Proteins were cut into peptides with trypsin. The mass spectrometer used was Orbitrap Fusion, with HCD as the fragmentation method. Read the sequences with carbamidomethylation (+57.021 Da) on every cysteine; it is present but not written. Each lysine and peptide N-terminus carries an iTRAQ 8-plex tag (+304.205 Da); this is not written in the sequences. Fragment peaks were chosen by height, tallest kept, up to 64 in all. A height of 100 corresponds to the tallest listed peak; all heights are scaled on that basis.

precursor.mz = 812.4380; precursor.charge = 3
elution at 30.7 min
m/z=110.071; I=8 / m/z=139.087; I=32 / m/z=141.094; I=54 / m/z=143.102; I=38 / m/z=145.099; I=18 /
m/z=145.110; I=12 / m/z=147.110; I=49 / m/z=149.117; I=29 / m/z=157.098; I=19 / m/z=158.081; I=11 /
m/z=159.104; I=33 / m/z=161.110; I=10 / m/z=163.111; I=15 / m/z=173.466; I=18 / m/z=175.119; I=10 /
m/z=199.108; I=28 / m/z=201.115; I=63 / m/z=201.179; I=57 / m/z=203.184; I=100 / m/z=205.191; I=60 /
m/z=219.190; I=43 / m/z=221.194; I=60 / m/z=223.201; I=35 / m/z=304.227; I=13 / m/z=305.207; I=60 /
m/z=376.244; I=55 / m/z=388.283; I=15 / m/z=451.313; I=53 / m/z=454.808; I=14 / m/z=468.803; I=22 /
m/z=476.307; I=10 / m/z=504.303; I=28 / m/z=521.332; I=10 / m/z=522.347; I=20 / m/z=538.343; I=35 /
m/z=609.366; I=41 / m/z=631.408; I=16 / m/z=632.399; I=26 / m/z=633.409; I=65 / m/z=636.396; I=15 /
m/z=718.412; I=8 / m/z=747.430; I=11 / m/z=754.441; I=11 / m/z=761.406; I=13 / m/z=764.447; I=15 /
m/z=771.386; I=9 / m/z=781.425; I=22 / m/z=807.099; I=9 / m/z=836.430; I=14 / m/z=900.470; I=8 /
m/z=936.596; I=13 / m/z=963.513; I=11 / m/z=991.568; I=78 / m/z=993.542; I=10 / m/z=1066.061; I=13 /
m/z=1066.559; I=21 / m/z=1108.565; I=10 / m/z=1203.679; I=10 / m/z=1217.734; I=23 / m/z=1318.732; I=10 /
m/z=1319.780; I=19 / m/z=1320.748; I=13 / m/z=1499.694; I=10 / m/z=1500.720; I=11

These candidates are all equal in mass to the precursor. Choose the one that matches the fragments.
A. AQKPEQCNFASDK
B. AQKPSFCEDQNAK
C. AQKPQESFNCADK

Answer: B

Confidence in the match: very high
Peak identities:
whole tag 305.207
b1+ 376.244
y1+ 451.313
b3++ 468.803
a2+ 476.307
b2+ 504.303
y2+ 522.347
y3+ 636.396
y4-NH3+ 747.430
y4+ 764.447
b9++ 836.430
b3+ 936.596
y10+ 1499.694